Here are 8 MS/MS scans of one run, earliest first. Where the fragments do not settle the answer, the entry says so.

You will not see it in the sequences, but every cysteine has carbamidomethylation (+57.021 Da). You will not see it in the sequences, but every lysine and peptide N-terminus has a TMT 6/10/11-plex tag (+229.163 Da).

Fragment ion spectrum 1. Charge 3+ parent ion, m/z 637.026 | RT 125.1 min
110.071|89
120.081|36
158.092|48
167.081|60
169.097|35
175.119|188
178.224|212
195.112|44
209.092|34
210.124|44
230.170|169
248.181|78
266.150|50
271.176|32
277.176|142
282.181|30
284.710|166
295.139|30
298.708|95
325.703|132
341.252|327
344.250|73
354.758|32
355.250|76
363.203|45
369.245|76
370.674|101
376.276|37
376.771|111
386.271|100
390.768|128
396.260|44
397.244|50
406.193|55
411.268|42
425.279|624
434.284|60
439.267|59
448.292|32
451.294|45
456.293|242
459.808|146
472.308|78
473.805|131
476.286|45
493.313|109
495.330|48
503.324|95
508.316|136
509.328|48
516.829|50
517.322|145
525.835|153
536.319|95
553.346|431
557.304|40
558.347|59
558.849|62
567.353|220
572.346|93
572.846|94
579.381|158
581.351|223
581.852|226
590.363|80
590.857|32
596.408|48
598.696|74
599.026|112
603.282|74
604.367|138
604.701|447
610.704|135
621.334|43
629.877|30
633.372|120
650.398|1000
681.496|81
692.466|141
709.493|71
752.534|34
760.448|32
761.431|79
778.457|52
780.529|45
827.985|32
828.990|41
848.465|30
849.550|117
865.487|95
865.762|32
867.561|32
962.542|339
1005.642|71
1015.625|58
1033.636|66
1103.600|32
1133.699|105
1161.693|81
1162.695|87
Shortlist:
1. RPLIAS[+79.9663]PSQPPPALR (99%)
Protein's organism: Mus musculus
Interpreted peaks: [(158.092, "y1-17"), (169.097, "internal PA"), (175.119, "y1"), (195.112, "internal PP"), (230.170, "cleaved tag"), (266.150, "internal PPA"), (271.176, "y2-17"), (277.176, "y5^2"), (282.181, "internal PAL"), (298.708, "b3^2"), (325.703, "y6^2"), (355.250, "b4^2"), (363.203, "internal PPPA"), (386.271, "b1"), (390.768, "b5^2"), (425.279, "b6-98^2"), (439.267, "y4-17"), (456.293, "y4"), (473.805, "b7-98^2"), (476.286, "internal PPPAL"), (517.322, "b8-98^2"), (536.319, "y5-17"), (553.346, "y5"), (557.304, "b8-18^2"), (579.381, "b3-17"), (581.351, "b9-98^2"), (581.852, "b9-98^2 13C"), (596.408, "b3"), (604.367, "p-98^3"), (621.334, "b9-18^2"), (629.877, "b10-98^2"), (633.372, "y6-17"), (650.398, "y6"), (681.496, "a4"), (692.466, "b4-17"), (709.493, "b4"), (752.534, "a5"), (761.431, "y7-17"), (778.457, "y7"), (780.529, "b5"), (848.465, "y8-17"), (849.550, "b6-98"), (865.487, "y8"), (962.542, "y9"), (1033.636, "b8-98"), (1161.693, "b9-98"), (1162.695, "b9-98 13C")]

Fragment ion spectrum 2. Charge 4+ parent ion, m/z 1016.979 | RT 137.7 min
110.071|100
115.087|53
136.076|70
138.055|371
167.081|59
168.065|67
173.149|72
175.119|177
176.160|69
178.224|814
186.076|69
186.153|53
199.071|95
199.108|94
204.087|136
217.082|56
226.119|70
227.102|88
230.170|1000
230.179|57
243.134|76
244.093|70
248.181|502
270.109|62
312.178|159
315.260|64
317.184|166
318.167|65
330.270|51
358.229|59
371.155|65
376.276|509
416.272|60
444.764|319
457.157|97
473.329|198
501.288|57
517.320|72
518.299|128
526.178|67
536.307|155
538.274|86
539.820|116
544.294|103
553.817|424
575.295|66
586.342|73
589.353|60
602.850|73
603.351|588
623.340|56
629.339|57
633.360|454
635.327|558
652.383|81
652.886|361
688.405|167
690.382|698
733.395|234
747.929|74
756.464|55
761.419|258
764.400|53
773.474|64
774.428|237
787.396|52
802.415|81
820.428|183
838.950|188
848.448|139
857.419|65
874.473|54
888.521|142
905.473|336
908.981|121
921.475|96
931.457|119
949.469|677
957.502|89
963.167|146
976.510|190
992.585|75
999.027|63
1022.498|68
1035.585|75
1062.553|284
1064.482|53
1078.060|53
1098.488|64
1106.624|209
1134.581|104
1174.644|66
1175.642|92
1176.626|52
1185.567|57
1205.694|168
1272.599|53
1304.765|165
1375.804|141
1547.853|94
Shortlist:
1. DKADFAVVAGDEAS[+79.9663]PTTGGSSGENEGTAGSAGPCK (95%)
Protein's organism: Mus musculus
Interpreted peaks: [(199.108, "internal PT"), (226.119, "internal AGP"), (230.170, "cleaved tag"), (244.093, "internal EN"), (317.184, "y3^2"), (376.276, "y1"), (444.764, "b4^2"), (518.299, "b5^2"), (536.307, "y2"), (553.817, "b6^2"), (603.351, "b7^2"), (633.360, "y3"), (652.886, "b8^2"), (688.405, "b9^2"), (690.382, "y4"), (756.464, "b3-17"), (761.419, "y5"), (774.428, "b11^2"), (838.950, "b12^2"), (848.448, "y6"), (874.473, "b13^2"), (888.521, "b4"), (905.473, "y7"), (908.981, "b14-98^2"), (957.502, "b15-98^2"), (976.510, "y8"), (1035.585, "b5"), (1106.624, "b6"), (1134.581, "y10"), (1205.694, "b7"), (1304.765, "b8"), (1375.804, "b9"), (1547.853, "b11")]

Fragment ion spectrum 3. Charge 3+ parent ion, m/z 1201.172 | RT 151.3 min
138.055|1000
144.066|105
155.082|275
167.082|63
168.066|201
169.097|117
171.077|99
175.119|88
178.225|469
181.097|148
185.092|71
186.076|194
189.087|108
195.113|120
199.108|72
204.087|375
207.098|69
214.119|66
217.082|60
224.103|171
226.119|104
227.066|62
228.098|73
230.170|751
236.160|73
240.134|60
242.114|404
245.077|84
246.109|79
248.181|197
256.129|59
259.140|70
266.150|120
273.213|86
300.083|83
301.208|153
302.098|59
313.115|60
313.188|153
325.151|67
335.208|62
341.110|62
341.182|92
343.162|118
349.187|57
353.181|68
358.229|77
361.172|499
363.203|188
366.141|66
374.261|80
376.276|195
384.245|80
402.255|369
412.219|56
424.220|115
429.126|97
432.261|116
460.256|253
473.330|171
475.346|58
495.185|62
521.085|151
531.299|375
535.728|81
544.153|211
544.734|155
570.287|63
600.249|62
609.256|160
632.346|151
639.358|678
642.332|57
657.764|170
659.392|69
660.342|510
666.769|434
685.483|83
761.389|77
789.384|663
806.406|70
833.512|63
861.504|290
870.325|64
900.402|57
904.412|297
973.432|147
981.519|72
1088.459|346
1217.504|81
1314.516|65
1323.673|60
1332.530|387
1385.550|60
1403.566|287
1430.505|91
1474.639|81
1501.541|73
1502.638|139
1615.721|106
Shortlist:
1. ATEEEDS[+79.9663]DEDAVLAPSGVTGAGTGDEGDGQAPGST (90%)
Protein's organism: Mus musculus
Interpreted peaks: [(189.087, "y2-18"), (207.098, "y2"), (224.103, "internal PSG-18"), (226.119, "internal APG"), (230.170, "cleaved tag"), (242.114, "internal PSG"), (246.109, "y3-18"), (256.129, "internal APS"), (273.213, "a1"), (301.208, "b1"), (302.098, "internal GDE"), (341.182, "internal PSGV"), (343.162, "y4-18"), (361.172, "y4"), (374.261, "a2"), (384.245, "b2-18"), (402.255, "b2"), (531.299, "b3"), (632.346, "a4"), (642.332, "b4-18"), (660.342, "b4"), (761.389, "a5"), (789.384, "b5"), (904.412, "b6"), (973.432, "b7-98"), (1088.459, "b8-98"), (1217.504, "b9-98"), (1332.530, "b10-98"), (1403.566, "b11-98"), (1430.505, "b10"), (1501.541, "b11"), (1502.638, "b12-98"), (1615.721, "b13-98")]

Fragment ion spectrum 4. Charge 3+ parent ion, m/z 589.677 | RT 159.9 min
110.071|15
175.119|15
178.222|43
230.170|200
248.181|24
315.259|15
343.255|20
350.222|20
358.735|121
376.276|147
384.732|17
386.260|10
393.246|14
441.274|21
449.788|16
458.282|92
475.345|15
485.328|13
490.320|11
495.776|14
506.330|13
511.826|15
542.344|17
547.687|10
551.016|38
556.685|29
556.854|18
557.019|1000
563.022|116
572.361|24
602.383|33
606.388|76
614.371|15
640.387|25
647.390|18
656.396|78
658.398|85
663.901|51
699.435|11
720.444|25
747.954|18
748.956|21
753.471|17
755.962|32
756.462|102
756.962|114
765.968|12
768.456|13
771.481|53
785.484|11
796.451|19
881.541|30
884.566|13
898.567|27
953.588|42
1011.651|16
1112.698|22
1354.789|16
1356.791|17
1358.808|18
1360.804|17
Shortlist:
1. LDVTILS[+79.9663]PSRK (99%)
Protein's organism: Mus musculus
Interpreted peaks: [(230.170, "cleaved tag"), (315.259, "a1"), (343.255, "b1"), (350.222, "y4-17^2"), (358.735, "y4^2"), (376.276, "y1"), (393.246, "y5-98^2"), (449.788, "y6-98^2"), (458.282, "b2"), (506.330, "y7-98^2"), (556.854, "y8-98^2"), (557.019, "p-98^3"), (602.383, "y3-17"), (606.388, "y9-98^2"), (640.387, "b4-18"), (647.390, "b10-98^2"), (658.398, "b4"), (663.901, "y10-98^2"), (699.435, "y4-17"), (753.471, "b5-18"), (771.481, "b5"), (785.484, "y5-98"), (884.566, "b6"), (898.567, "y6-98"), (953.588, "b7-98"), (1011.651, "y7-98"), (1112.698, "y8-98")]

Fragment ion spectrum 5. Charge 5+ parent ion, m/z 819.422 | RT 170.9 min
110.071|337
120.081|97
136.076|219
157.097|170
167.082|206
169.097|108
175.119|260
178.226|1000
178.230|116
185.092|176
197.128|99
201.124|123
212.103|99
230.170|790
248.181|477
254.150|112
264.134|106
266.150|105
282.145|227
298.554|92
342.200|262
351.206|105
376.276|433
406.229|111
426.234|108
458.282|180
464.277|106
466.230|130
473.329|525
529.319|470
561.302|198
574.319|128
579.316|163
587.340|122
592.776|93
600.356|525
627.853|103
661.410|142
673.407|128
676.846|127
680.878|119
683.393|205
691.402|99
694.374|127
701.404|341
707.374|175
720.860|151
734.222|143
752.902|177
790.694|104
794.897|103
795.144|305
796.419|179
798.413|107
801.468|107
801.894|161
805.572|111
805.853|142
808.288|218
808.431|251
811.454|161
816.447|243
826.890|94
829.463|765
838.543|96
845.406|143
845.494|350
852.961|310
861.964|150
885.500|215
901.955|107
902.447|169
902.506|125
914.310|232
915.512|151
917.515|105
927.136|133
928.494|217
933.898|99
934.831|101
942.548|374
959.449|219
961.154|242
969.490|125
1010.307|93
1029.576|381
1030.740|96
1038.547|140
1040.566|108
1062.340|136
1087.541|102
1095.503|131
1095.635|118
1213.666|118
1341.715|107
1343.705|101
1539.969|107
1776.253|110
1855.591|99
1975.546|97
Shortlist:
1. DLAATQISPSPPSPSIQGQSVLSYSPSRS[+79.9663]PSTSPK (80%)
2. DLAATQISPSPPSPSIQGQSVLSYSPS[+79.9663]RSPSTSPK (15%)
Protein's organism: Mus musculus
Interpreted peaks (best match): [(136.076, "immonium Y"), (230.170, "cleaved tag"), (264.134, "internal PSP-18"), (282.145, "internal PSP"), (376.276, "y1"), (426.234, "internal QISP"), (458.282, "b2"), (466.230, "internal PSPPS"), (473.329, "y2"), (529.319, "b3"), (579.316, "internal PPSPSI"), (600.356, "b4"), (627.853, "y10-98^2"), (661.410, "y4"), (673.407, "a5"), (676.846, "y10^2"), (683.393, "b5-18"), (701.404, "b5"), (752.902, "y12-98^2"), (796.419, "y13-98^2"), (801.468, "a6"), (801.894, "y12^2"), (811.454, "b6-18"), (829.463, "b6"), (845.406, "y13^2"), (845.494, "y6"), (852.961, "y14-98^2"), (901.955, "y14^2"), (942.548, "b7"), (1029.576, "b8"), (1038.547, "y18-98^2"), (1087.541, "y18^2"), (1213.666, "b10")]

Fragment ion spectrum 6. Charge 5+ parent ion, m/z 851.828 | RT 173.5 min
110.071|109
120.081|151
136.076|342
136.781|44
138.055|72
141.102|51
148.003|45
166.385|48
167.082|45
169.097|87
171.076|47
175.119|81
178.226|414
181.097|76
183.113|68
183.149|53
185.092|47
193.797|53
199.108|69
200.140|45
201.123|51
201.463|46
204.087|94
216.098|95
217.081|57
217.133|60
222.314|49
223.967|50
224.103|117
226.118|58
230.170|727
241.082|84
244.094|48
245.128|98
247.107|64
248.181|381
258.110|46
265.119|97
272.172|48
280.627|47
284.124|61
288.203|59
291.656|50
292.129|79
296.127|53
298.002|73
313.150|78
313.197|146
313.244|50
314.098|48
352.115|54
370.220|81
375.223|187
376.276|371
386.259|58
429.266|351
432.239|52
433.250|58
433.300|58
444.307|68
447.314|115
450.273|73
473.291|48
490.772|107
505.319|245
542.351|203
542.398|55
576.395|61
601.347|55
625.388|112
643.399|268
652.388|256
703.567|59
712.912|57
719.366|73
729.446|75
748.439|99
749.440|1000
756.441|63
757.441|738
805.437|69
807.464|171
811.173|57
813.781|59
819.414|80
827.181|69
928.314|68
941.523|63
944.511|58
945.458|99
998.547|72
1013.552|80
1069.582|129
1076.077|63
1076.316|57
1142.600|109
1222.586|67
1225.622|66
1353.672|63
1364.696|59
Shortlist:
1. AQITNPSGASTECFVKDNADGTYQVEYTPFEK (90%)
Protein's organism: Mus musculus
Interpreted peaks: [(120.081, "immonium F"), (136.076, "immonium Y"), (167.082, "internal PS-18"), (181.097, "internal TP-18"), (185.092, "internal PS"), (199.108, "internal TP"), (216.098, "internal TN"), (217.133, "internal PF-28"), (230.170, "cleaved tag"), (244.094, "internal ADG"), (245.128, "internal PF"), (247.107, "internal TY-18"), (265.119, "internal TY"), (292.129, "internal YQ"), (313.150, "internal TNP"), (375.223, "y4^2"), (376.276, "y1"), (429.266, "b2"), (473.291, "internal KD"), (505.319, "y2"), (542.351, "b3"), (625.388, "b4-18"), (643.399, "b4"), (652.388, "y3"), (729.446, "a5"), (749.440, "y4"), (757.441, "b5"), (941.523, "b7"), (998.547, "b8"), (1013.552, "y6"), (1069.582, "b9"), (1142.600, "y7"), (1225.622, "b19^2")]

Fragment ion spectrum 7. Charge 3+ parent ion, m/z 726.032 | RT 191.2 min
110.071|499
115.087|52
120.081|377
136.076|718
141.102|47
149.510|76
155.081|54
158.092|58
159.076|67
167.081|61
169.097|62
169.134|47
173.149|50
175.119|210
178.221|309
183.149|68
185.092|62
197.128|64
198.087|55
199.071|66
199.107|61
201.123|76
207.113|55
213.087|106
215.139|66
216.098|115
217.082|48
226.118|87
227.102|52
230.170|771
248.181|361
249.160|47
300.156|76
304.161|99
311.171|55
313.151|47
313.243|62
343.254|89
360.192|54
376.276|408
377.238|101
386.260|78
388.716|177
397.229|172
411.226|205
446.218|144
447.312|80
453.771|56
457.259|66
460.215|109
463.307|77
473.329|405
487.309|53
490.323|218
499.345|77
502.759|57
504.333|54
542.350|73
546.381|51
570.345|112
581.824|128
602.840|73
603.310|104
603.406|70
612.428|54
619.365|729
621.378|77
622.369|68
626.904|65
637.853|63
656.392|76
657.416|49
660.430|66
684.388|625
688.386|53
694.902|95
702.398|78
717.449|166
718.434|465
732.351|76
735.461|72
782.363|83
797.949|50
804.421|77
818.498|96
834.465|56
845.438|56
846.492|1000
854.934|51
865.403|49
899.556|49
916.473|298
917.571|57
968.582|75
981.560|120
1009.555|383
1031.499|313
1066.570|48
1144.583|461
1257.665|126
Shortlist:
1. SAS[+79.9663]INHLLDALEAVEER (60%)
2. S[+79.9663]ASINHLLDALEAVEER (40%)
Protein's organism: Mus musculus
Interpreted peaks (best match): [(110.071, "immonium H"), (158.092, "y1-17"), (175.119, "y1"), (230.170, "cleaved tag"), (300.156, "internal LDA"), (304.161, "y2"), (411.226, "b6-98^2"), (457.259, "b3-98"), (460.215, "b6^2"), (570.345, "b4-98"), (581.824, "b9-98^2"), (603.310, "y5"), (684.388, "b5-98"), (732.351, "y6"), (782.363, "b5"), (845.438, "y7"), (916.473, "y8"), (1031.499, "y9"), (1144.583, "y10"), (1257.665, "y11")]

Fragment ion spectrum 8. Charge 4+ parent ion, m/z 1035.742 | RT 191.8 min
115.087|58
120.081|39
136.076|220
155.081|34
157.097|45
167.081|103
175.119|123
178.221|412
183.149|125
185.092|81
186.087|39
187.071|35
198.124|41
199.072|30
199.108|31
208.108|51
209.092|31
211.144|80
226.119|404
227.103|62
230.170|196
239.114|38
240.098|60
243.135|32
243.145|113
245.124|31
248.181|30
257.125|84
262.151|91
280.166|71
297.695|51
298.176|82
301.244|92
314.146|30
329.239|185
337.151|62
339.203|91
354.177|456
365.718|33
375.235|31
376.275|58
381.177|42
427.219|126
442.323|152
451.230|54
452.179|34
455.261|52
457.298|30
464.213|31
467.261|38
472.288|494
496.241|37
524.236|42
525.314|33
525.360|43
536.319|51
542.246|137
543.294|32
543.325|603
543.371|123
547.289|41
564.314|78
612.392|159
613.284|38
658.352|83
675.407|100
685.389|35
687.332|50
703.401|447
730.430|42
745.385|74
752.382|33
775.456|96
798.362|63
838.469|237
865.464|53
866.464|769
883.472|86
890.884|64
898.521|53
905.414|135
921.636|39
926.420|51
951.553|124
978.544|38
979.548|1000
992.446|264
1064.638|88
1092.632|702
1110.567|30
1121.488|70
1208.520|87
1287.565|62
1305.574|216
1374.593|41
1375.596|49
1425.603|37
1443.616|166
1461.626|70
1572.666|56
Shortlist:
1. VLTCYLLPQQPLPSLEDAGQQSS[+79.9663]PSESCSDAPLSR (90%)
2. VLTCYLLPQQPLPSLEDAGQQS[+79.9663]SPSESCSDAPLSR (5%)
Protein's organism: Mus musculus
Interpreted peaks (best match): [(136.076, "immonium Y"), (157.097, "internal PS-28"), (167.081, "internal PS-18"), (175.119, "y1"), (183.149, "internal LP-28"), (185.092, "internal PS"), (186.087, "internal GQ"), (187.071, "internal DA"), (198.124, "internal PQ-28"), (211.144, "internal LP"), (226.119, "internal PQ"), (230.170, "cleaved tag"), (243.135, "internal LE"), (245.124, "y2-17"), (257.125, "internal QQ"), (262.151, "y2"), (280.166, "internal LPS-18"), (298.176, "internal LPS"), (301.244, "a1"), (314.146, "internal GQQ"), (329.239, "b1"), (339.203, "internal LPQ"), (354.177, "internal PQQ"), (375.235, "y3"), (427.219, "internal PSLE"), (442.323, "b2"), (451.230, "internal PQQP"), (455.261, "y4-17"), (467.261, "internal LPQQ"), (472.288, "y4"), (525.314, "y5-18"), (525.360, "b3-18"), (542.246, "internal PSLED"), (543.325, "y5"), (543.371, "b3"), (564.314, "internal PQQPL"), (613.284, "internal PSLEDA"), (658.352, "y6"), (675.407, "a4"), (685.389, "b4-18"), (703.401, "b4"), (745.385, "y7"), (838.469, "a5"), (866.464, "b5"), (905.414, "y8"), (951.553, "a6"), (979.548, "b6"), (992.446, "y9"), (1064.638, "a7"), (1092.632, "b7"), (1121.488, "y10"), (1208.520, "y11"), (1287.565, "y12-18"), (1305.574, "y12"), (1374.593, "y13-98"), (1375.596, "y13-98 13C"), (1461.626, "y14-98")]

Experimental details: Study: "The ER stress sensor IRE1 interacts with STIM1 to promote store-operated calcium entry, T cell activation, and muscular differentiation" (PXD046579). Material from Mus musculus was analysed. Recorded for this sample: strain: mouse embryonic fibroblasts; material: cells; medium: 25 mM glucose medium; extract: Fe-NTA phosphopeptide enrichment; mixed genotypes: IRE1 knockout and IRE1 knockout with IRE1-HA re-expression. The digest was prepared with trypsin. Measured on Orbitrap Fusion Lumos (HCD).